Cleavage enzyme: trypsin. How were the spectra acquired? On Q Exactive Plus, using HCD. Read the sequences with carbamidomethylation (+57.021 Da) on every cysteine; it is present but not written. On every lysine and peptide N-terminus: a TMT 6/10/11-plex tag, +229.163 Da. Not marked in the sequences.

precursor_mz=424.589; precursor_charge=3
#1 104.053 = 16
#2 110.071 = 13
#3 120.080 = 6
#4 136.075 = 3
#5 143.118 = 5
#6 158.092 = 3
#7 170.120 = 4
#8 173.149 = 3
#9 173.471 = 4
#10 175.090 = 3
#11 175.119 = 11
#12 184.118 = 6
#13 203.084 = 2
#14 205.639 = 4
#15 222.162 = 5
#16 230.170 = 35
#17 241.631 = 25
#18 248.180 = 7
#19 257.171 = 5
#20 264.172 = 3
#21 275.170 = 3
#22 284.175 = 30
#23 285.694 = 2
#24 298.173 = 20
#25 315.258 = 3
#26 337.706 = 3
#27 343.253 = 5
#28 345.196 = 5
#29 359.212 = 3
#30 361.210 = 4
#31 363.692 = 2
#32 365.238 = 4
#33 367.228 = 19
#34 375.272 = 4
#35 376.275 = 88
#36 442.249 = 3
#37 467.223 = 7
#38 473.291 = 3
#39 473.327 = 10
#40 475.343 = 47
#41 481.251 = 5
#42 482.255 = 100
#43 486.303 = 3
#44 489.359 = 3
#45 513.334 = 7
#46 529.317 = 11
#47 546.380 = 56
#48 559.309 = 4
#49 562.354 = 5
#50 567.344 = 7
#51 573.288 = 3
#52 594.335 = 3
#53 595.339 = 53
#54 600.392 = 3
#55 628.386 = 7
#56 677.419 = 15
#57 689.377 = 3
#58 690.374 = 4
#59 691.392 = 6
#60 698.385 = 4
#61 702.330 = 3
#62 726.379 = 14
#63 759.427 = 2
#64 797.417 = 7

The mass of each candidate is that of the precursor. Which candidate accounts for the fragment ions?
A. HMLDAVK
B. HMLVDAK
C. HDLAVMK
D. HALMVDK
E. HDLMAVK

E fits best.

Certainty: 99%
Peak assignments: imm(M) at 104.05 | imm(H) at 110.07 | internal MA-CO at 175.09 | b1++ at 184.12 | internal MA at 203.08 | tag ion at 230.17 | b2++ at 241.63 | y5+++ at 264.17 | b3++ at 298.17 | b4++ at 363.69 | b1 at 367.23 | y1 at 376.28 | y2 at 475.34 | b2 at 482.26 | y3 at 546.38 | a3 at 567.34 | b3 at 595.34 | y4 at 677.42 | a4 at 698.39 | b4 at 726.38 | b5 at 797.42